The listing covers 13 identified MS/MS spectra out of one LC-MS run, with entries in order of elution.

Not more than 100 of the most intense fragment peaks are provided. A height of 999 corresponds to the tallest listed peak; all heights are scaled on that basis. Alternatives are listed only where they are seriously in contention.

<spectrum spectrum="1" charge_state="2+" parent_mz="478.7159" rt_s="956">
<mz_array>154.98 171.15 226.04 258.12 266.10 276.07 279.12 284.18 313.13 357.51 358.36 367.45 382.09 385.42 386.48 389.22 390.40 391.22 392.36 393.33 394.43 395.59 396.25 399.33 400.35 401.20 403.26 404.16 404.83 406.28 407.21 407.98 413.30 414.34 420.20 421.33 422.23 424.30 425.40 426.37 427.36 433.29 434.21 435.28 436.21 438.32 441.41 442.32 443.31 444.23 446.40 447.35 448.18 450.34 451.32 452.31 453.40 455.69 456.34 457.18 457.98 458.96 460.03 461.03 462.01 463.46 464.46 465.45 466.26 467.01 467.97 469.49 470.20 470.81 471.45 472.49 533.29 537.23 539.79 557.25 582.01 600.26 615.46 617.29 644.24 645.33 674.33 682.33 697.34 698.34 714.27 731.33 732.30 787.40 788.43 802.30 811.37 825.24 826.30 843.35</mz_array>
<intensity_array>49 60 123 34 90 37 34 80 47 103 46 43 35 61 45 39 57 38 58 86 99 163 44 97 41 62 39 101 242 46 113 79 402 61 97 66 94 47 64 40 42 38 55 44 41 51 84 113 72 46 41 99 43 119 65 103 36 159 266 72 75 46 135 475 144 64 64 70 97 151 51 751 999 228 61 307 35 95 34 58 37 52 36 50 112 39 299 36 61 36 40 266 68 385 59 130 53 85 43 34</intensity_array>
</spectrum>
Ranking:
1. GPASSHC[+57.0215]QL: 99%
Annotation: 469.49 [p-18(2+)], 413.30 [b8(2+)], 731.33 [y6], 802.30 [y7], 226.04 [b3], 450.34 [y8(2+)], 644.24 [y5], 420.20 [y3], 537.23 [b6], 825.24 [b8], 732.30 [y6 13C], 697.34 [b7], 557.25 [y4], 154.98 [b2], 313.13 [b4], 826.30 [b8 13C], 645.33 [y5 13C], 698.34 [b7 13C], 382.09 [b5-18]

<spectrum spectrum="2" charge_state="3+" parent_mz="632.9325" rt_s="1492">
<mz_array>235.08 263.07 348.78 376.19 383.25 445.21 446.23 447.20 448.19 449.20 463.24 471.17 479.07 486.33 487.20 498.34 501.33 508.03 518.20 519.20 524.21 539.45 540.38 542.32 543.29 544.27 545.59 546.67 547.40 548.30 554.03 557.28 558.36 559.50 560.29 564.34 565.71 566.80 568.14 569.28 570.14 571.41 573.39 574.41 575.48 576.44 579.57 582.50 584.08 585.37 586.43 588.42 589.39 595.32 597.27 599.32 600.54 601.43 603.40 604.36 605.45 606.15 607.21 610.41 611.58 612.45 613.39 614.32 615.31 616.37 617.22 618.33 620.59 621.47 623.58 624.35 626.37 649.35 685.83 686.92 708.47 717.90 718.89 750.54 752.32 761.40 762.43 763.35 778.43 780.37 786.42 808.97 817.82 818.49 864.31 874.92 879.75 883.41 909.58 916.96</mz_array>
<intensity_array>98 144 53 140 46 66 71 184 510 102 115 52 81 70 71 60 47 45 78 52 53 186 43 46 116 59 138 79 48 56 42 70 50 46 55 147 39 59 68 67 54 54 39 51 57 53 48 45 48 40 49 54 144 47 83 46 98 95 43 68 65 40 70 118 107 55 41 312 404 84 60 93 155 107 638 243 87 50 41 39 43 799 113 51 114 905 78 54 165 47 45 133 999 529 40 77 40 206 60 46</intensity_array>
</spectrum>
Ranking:
1. MMLSPDQAADSDHPSSAH: 99%
Annotation: 817.82 [y16(2+)], 761.40 [y15(2+)], 717.90 [y14(2+)], 883.41 [y17(2+)], 263.07 [b2], 589.39 [y17(3+)], 376.19 [b3], 808.97 [y16-18(2+)], 463.24 [b4], 235.08 [a2], 479.07 [y14(3+)], 498.34 [y5], 560.29 [b5]

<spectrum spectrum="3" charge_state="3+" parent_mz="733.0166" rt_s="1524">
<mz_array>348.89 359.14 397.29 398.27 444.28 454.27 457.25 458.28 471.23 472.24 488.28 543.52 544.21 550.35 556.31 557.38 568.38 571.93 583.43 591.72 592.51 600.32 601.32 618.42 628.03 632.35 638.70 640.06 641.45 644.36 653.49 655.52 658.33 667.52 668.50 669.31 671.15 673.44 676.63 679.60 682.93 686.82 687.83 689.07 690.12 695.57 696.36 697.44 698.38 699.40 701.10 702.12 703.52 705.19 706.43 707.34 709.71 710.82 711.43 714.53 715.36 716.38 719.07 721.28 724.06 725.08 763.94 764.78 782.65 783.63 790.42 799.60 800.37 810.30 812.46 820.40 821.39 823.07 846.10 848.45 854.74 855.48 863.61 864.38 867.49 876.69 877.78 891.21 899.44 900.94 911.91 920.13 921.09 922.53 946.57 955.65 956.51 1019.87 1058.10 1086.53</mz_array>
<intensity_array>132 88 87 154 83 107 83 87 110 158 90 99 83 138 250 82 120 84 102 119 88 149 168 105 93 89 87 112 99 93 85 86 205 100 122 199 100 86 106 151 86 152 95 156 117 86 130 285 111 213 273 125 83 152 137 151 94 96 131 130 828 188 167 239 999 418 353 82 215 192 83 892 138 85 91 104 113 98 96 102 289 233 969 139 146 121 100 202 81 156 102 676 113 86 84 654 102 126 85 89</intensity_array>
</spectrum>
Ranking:
1. TGEALQAESQAPKELSQAHSD: 99%
Annotation: 863.61 [y16(2+)], 799.60 [y15(2+)], 920.13 [y17(2+)], 955.65 [y18(2+)], 763.94 [y14(2+)], 556.31 [y10(2+)], 699.40 [y13(2+) or y20(3+)], 472.24 [b5], 600.32 [b6], 644.36 [y6], 1086.53 [b11], 359.14 [b4]

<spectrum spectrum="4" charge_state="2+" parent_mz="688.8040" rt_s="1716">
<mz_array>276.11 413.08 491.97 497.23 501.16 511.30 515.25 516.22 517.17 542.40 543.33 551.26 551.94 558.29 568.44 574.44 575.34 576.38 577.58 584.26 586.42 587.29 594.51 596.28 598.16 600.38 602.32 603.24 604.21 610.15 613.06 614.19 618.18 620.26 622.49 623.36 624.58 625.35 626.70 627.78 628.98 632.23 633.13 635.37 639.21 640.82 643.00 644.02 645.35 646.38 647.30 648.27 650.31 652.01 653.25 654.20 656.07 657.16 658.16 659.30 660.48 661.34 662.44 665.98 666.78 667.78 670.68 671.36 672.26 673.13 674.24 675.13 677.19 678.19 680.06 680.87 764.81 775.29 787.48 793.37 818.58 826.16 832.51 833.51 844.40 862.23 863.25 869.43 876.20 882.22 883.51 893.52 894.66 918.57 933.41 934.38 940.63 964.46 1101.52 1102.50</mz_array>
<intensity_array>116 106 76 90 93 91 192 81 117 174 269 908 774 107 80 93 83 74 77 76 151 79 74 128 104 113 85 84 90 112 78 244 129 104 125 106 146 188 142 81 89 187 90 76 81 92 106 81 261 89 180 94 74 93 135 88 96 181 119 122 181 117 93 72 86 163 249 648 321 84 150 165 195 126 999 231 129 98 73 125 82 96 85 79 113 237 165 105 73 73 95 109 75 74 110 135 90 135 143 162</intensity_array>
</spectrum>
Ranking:
1. AGFPAASQYAHPC[+57.0215]: 99%
Annotation: 680.06 [p-18(2+)], 551.26 [y10(2+) or b11(2+)], 862.23 [y7], 515.25 [b6], 647.30 [y5], 863.25 [y7 13C], 1101.52 [y10 or b11], 964.46 [b10], 276.11 [y2 or b3], 933.41 [y8], 893.52 [b9], 413.08 [y3], 775.29 [y6], 648.27 [y5 13C], 497.23 [b6-18], 602.32 [b7], 516.22 [b6 13C], 584.26 [b7-18], 894.66 [b9 13C], 876.20 [b9-17]

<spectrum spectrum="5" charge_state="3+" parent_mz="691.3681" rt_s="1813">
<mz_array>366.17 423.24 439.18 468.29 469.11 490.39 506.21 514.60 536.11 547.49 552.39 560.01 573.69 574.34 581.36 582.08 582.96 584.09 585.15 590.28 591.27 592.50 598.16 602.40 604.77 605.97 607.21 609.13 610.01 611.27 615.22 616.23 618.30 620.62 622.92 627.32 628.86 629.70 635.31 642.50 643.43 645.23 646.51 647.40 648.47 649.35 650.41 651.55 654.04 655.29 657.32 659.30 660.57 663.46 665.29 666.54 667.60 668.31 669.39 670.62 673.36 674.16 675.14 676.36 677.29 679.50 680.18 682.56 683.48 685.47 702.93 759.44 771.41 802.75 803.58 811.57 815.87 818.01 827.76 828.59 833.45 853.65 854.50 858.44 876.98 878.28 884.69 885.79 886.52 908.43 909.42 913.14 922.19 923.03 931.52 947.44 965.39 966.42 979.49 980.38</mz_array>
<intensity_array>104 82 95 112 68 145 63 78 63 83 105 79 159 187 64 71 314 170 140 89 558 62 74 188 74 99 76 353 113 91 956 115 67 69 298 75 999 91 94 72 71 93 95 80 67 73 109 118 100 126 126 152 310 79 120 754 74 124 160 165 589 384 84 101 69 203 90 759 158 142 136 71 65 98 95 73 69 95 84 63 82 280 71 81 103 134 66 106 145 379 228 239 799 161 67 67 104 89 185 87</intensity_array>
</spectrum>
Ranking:
1. TQHTSLPLSKAPENEHLLG: 90%
Annotation: 628.86 [b17(3+)], 615.22 [y17(3+)], 922.19 [y17(2+)], 682.56 [y6], 666.54 [b18(3+)], 591.27 [b16(3+)], 908.43 [y8], 582.96 [b11(2+)], 853.65 [y16(2+)], 909.42 [y8 13C], 979.49 [y9], 683.48 [y6 13C], 490.39 [y9(2+)], 702.93 [y13(2+)], 668.31 [b6], 468.29 [b4], 965.39 [b9], 439.18 [y4], 980.38 [y9 13C], 547.49 [b10(2+)], 811.57 [y7], 759.44 [y14(2+)]

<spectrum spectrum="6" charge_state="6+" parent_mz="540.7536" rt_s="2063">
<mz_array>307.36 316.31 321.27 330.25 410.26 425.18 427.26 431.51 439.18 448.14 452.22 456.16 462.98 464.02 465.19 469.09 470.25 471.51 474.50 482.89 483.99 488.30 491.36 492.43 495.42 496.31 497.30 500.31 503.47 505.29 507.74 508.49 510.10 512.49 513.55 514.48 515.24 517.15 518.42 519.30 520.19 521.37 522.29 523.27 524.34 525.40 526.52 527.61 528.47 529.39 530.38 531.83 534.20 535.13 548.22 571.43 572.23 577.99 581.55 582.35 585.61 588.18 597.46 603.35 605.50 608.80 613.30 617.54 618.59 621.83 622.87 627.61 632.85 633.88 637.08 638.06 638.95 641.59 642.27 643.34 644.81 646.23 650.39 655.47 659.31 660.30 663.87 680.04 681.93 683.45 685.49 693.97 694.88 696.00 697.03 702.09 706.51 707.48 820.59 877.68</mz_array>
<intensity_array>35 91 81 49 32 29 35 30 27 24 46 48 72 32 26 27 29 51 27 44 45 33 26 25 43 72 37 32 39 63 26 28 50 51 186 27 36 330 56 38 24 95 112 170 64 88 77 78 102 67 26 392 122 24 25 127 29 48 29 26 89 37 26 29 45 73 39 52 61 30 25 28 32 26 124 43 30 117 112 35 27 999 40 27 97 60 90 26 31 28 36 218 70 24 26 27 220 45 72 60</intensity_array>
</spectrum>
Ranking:
1. SEHYAAPQLHGYGPMNVNMAAHHGAGAFFR selected as M+1: 95%
Annotation: 517.15 [b4], 706.51 [b13(2+)], 693.97 [y13(2+)], 523.27 [y4-17], 571.43 [y11(2+)], 637.08 [y12(2+)], 534.20 [y15(3+)], 522.29 [y4-18], 659.31 [b6], 585.61 [b16(3+)], 524.34 [y4-17 13C], 588.18 [b5]

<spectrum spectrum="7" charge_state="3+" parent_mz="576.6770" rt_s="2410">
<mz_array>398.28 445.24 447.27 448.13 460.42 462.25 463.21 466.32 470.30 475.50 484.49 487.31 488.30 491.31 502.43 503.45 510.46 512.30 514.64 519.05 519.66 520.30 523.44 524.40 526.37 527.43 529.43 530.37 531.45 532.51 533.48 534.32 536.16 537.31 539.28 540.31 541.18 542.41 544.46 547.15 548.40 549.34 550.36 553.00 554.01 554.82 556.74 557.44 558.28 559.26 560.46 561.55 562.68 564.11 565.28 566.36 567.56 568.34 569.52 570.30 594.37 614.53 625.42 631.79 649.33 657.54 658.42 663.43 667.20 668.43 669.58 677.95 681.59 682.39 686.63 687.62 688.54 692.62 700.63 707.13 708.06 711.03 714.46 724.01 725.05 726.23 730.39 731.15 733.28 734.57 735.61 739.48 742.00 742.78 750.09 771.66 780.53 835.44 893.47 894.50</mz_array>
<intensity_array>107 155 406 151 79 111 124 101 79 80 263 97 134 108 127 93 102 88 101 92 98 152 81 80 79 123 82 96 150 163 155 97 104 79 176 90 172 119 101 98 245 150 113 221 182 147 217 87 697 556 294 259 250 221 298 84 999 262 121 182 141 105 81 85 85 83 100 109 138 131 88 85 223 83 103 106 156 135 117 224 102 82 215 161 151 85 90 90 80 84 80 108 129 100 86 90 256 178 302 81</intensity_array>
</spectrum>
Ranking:
1. APLALQLQPQASLHLK: 99%
Annotation: 567.56 [y10(2+)], 447.27 [y8(2+)], 893.47 [y8], 780.53 [y14(2+)], 835.44 [b8], 724.01 [y13(2+)], 688.54 [y12(2+)], 594.37 [b6], 466.32 [b5], 894.50 [y8 13C]

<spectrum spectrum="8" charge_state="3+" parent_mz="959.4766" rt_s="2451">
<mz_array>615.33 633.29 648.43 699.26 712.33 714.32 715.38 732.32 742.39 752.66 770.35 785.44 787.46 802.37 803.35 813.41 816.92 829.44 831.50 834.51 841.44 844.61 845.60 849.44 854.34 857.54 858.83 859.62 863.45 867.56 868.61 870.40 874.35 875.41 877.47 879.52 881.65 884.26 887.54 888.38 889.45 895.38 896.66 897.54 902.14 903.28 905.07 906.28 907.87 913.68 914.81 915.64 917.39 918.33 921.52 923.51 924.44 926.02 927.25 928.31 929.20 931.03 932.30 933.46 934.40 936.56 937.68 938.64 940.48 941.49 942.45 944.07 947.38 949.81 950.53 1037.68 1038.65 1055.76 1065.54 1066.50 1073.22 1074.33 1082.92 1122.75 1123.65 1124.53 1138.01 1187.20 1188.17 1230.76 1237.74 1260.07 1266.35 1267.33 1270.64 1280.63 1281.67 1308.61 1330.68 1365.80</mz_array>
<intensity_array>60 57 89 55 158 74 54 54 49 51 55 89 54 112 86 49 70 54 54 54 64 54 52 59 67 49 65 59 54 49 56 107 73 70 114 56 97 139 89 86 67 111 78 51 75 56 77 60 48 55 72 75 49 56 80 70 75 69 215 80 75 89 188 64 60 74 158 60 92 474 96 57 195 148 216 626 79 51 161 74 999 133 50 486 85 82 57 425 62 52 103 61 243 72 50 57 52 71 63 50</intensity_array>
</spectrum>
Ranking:
1. TDEGTEVAFPLLVSHRSQPQQPSQPQ: 98%
Annotation: 1073.22 [y19(2+)], 1037.68 [y18(2+) or y9], 1122.75 [y20(2+)], 1187.20 [y21(2+)], 1266.35 [y23(2+)], 950.53 [b9], 802.37 [y14(2+)], 1237.74 [y22(2+)], 887.54 [y24(3+)], 1280.63 [y11], 633.29 [b6], 732.32 [b7], 1281.67 [y11 13C]

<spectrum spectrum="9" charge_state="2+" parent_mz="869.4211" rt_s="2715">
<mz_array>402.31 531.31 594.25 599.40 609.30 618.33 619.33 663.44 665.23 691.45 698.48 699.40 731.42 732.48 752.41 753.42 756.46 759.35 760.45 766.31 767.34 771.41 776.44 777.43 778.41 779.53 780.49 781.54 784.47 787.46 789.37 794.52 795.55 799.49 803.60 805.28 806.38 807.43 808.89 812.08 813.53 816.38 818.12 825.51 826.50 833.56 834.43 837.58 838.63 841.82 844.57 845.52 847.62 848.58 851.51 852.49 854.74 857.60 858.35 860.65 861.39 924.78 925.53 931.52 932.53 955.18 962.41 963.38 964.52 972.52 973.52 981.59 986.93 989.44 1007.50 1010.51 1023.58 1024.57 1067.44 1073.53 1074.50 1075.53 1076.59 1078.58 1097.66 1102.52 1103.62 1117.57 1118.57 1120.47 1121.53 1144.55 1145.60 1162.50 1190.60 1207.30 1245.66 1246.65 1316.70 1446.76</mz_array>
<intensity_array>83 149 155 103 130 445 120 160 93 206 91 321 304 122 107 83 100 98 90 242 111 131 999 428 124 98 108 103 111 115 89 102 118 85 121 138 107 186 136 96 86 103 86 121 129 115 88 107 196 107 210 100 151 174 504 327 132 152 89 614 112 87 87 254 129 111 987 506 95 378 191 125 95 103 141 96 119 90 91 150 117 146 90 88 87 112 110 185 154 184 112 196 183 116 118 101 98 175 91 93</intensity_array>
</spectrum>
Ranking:
1. KNWFSLPVTATAENC[+57.0215]: 99%
Annotation: 776.44 [b6], 962.41 [y9], 860.65 [p-18(2+)], 963.38 [y9 13C], 777.43 [b6 13C], 972.52 [b8], 766.31 [y7], 1144.55 [b10 or y11-18], 973.52 [b8 13C], 663.44 [b5], 594.25 [y5], 1073.53 [b9], 1075.53 [y10], 1074.50 [b9 13C], 1162.50 [y11], 767.34 [y7 13C], 759.35 [b6-17], 1245.66 [b11], 665.23 [y6], 1316.70 [b12], 1076.59 [y10 13C]

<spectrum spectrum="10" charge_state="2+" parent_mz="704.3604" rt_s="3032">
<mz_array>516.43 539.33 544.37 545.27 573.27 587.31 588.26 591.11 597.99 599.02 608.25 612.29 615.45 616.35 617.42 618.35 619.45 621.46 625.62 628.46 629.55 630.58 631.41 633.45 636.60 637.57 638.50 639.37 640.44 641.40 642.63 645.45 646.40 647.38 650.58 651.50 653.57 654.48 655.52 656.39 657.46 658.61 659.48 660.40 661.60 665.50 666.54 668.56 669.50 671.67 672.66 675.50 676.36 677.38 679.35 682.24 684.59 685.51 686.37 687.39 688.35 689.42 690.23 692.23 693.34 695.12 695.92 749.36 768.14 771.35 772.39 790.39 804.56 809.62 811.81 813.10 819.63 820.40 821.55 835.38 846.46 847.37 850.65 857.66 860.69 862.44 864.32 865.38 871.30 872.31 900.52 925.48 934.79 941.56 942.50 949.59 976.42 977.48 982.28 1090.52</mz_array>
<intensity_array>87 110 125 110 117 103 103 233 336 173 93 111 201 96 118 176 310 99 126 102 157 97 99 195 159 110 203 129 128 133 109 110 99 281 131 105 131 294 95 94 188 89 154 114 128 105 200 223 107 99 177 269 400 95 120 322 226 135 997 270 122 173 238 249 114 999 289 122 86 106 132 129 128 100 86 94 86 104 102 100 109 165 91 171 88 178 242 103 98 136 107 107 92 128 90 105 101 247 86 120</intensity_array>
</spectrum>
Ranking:
1. VAFLLDMGELDGK: 99%
Annotation: 695.12 [p-18(2+)], 619.45 [y11(2+)], 977.48 [y9], 864.32 [y8], 618.35 [y6], 847.37 [b8 or y8-17], 659.48 [b6], 790.39 [b7], 544.37 [b5], 749.36 [y7], 1090.52 [y10], 865.38 [y8 13C], 976.42 [b9]

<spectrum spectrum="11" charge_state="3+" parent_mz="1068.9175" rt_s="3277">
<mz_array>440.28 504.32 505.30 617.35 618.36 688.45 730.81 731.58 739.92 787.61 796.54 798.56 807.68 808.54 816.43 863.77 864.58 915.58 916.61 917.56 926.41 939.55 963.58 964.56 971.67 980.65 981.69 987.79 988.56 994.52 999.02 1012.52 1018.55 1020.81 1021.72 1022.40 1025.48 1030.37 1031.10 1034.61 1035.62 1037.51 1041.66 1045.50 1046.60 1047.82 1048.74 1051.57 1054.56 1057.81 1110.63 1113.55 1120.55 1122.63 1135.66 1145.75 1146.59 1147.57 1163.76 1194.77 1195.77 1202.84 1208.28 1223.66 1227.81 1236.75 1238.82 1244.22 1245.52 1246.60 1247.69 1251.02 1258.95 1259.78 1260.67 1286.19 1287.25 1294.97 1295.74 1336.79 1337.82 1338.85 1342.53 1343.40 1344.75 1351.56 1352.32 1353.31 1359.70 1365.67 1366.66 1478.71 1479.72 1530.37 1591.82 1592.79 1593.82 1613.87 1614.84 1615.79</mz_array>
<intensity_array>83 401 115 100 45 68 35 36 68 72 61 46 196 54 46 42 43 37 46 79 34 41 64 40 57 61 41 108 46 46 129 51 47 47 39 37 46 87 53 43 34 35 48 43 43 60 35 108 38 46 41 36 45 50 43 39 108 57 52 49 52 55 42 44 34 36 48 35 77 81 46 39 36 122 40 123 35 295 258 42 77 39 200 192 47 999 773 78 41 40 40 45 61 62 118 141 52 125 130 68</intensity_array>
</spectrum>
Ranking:
1. LPHSSVLTWNTEIPGITLVTEDIALPLM[+15.9949]K: 99%
Annotation: 1351.56 [b25(2+)], 504.32 [y4], 1294.97 [b24(2+)], 1342.53 [y24(2+) or b25-18(2+)], 999.02 [y27(3+)], 505.30 [y4 13C], 1146.59 [y10], 617.35 [y5], 1030.37 [b19(2+)], 1245.52 [y11], 688.45 [y6], 980.65 [b18(2+)], 1147.57 [y10 13C], 916.61 [y8], 618.36 [y5 13C], 1478.71 [b13], 1045.50 [y9], 1135.66 [b10], 1365.67 [b12], 1366.66 [b12 13C]

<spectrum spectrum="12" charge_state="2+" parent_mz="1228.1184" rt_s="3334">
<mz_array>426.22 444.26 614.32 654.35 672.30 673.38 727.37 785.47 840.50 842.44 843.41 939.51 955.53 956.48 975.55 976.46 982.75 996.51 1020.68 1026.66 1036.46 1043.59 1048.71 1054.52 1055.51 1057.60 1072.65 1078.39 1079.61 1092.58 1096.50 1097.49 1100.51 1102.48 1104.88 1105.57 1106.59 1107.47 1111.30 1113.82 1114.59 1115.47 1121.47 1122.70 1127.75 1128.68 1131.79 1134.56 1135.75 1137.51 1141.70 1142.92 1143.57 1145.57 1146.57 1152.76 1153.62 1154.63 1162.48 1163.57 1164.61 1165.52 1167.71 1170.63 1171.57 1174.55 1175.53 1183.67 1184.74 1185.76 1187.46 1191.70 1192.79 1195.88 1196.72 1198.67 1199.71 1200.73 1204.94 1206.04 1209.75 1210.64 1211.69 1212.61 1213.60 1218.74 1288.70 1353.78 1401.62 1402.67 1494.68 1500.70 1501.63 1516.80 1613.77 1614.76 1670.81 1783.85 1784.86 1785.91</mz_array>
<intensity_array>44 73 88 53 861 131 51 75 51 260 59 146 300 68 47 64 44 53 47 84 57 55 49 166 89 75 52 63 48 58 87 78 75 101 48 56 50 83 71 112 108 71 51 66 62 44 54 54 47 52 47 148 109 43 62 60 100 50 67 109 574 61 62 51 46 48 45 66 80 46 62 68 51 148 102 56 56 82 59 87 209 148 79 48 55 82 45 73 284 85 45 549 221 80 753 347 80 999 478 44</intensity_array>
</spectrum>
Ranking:
1. ALGHGAFGEVYEGLVIGLPGDSSPL: 90%
Annotation: 1783.85 [b18], 672.30 [y7], 1613.77 [b16], 1500.70 [b15], 1784.86 [b18 13C], 1614.76 [b16 13C], 955.53 [y10], 1401.62 [b14], 842.44 [y9], 1501.63 [b15 13C], 1054.52 [y11], 939.51 [b10], 673.38 [y7 13C], 1102.48 [b11], 1055.51 [y11 13C], 1402.67 [b14 13C], 1107.47 [y22(2+)], 1516.80 [y15], 1670.81 [b17], 785.47 [y8], 1353.78 [y14], 956.48 [y10 13C], 1167.71 [y12], 843.41 [y9 13C], 1036.46 [y11-18], 1213.60 [b12-18], 840.50 [b9]

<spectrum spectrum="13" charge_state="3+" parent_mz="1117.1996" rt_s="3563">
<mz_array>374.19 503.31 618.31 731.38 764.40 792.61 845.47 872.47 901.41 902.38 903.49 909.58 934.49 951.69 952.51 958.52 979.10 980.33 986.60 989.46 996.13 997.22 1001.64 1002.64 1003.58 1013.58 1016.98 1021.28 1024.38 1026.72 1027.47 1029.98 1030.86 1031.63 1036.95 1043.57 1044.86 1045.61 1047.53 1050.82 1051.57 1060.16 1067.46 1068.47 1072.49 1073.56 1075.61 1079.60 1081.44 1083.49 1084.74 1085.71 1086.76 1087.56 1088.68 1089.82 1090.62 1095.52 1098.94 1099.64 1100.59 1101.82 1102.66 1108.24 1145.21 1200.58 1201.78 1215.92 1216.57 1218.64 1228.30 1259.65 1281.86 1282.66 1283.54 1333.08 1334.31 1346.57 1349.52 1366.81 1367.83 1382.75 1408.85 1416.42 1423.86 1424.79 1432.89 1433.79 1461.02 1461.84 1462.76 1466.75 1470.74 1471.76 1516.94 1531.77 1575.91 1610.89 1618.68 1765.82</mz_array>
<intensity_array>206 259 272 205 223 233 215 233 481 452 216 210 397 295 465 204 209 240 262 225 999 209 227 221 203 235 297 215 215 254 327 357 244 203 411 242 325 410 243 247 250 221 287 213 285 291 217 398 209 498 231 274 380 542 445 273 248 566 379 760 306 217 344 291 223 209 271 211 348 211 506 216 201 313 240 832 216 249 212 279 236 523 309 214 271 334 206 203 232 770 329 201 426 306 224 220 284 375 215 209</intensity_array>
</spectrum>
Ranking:
1. TPTQGTVTFEDVAVHFSWEEWGLLDEAQR selected as M+1: 95%
Annotation: 1333.08 [y22(2+)], 1087.56 [y9], 1083.49 [y28(3+)], 901.41 [y8], 1088.68 [y9 13C], 1036.95 [y17(2+)], 1086.76 [y18(2+)], 1216.57 [y10], 1067.46 [b19(2+)], 1575.91 [y27(2+)], 618.31 [y5], 1423.86 [b25(2+) or y24-18(2+)], 503.31 [y4], 792.61 [b15(2+)], 1461.02 [y25(2+)], 1001.64 [y16(2+)], 1531.77 [y12], 1259.65 [b12-17], 1618.68 [y13], 909.58 [b17(2+)], 1765.82 [y14], 1432.89 [y24(2+)], 374.19 [y3], 731.38 [y6]

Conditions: Recorded for this sample: run type: standard; material: synthetic tryptic peptide pool. Instrument: Orbitrap Fusion ETD, CID. Fragment masses are of low resolution, good to about 0.5 m/z. The sample consists of synthetic peptides.